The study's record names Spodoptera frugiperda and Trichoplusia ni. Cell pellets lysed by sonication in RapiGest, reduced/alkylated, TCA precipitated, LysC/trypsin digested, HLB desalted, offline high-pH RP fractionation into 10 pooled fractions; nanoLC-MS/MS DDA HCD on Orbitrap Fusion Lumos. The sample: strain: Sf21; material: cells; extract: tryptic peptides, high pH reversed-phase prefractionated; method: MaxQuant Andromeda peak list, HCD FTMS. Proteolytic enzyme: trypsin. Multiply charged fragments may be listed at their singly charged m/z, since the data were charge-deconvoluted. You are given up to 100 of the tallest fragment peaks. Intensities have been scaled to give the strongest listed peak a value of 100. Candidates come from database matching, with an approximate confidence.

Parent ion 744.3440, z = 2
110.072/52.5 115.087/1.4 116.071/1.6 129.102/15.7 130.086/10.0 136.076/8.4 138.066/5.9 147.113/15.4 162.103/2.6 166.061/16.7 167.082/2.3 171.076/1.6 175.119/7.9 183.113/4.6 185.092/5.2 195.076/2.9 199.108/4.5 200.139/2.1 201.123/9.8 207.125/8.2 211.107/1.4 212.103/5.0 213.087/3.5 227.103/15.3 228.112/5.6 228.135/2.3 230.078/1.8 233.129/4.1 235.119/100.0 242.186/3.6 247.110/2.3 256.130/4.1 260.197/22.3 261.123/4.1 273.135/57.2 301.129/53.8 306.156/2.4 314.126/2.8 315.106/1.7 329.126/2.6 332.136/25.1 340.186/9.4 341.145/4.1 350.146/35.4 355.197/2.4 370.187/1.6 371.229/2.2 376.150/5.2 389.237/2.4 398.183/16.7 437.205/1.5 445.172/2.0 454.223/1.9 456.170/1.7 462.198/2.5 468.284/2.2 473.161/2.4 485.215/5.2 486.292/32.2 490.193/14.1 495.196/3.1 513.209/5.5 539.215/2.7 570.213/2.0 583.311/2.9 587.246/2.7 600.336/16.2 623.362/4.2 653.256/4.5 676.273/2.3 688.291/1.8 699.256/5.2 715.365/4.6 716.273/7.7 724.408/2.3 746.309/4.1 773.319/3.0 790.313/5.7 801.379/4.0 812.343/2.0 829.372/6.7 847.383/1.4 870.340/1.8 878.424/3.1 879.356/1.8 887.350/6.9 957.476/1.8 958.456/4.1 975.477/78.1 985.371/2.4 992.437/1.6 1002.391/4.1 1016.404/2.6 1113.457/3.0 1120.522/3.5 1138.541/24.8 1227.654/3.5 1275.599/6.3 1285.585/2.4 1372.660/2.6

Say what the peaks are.
y1 +K: 147.11
y2 +L: 260.20
y3 +E: 389.24
y4 +P: 486.29
y5 +N: 600.34
y6 +D: 715.37
y7 +Y: 878.42
y8 +P: 975.48
y9 +Y: 1138.54
y10 +H: 1275.60
y11 +P: 1372.66
b2 +DP: 213.09
b3 +H: 350.15
b4 +Y: 513.21
b6 +PY: 773.32
b8 +DN: 1002.39
y1-H2O: 129.10
y1-NH3: 130.09
y2-H2O: 242.19
y3-H2O: 371.23
y4-H2O: 468.28
y5-NH3: 583.31
y8-H2O: 957.48
y8-NH3: 958.46
y9-H2O: 1120.52
b2-H2O: 195.08
b3-H2O: 332.14
b4-H2O: 495.20
b7-H2O: 870.34
b8-NH3: 985.37
a2: 185.09
a4: 485.22
internal PE-CO: 199.11
internal PH-CO: 207.13
internal NP: 212.10
internal PE: 227.10
internal DN: 230.08
internal YP-CO: 233.13
internal PH: 235.12
internal YP: 261.12
internal HY-CO: 273.14
internal HY: 301.13
internal PEL: 340.19
internal NPE: 341.15
internal PYD: 376.15
internal PHY: 398.18
internal DNPE: 456.17
internal PYDN: 490.19
internal YPYD: 539.22
internal PYDNP: 587.25
H immonium: 110.07
Y immonium: 136.08

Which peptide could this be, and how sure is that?
DPHYPYDNPELK [99%]

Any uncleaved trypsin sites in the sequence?
Zero missed sites.

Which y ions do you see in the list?
y1, y2, y3, y4, y5, y6, y7, y8, y9, y10 and y11.

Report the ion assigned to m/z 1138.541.
The annotation at m/z 1138.541 is y9, which stands for the last 9 residues (YPYDNPELK), charge 1+.